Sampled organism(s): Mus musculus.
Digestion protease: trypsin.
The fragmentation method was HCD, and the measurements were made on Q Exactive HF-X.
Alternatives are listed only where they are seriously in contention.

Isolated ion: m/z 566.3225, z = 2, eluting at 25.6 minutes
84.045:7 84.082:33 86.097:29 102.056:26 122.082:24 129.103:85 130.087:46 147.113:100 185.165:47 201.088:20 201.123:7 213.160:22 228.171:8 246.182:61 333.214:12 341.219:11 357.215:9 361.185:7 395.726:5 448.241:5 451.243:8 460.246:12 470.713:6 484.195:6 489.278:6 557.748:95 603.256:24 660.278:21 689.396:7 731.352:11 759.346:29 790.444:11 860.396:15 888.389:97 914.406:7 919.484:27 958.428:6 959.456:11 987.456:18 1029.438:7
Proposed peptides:
  LVETSLKGER - 99%
Mass error: +0.8 ppm; Backbone bonds with an ion: 5 of 9; Taxon: Mus musculus; Observed mass: 1130.630 Da; Residues whose order the peaks leave open: L1-V2, S5-L6, G8-R10
Peak annotations:
m/z 84.05: imm E-H2O
m/z 84.08: imm K-NH3
m/z 86.10: imm L/I
m/z 102.06: imm E
m/z 185.17: a2
m/z 213.16: b2
m/z 361.19: y3
m/z 395.73: y7(2+)
m/z 451.24: y8-H2O(2+)
m/z 460.25: y8(2+)
m/z 489.28: y4
m/z 689.40: y6
m/z 790.44: y7
m/z 919.48: y8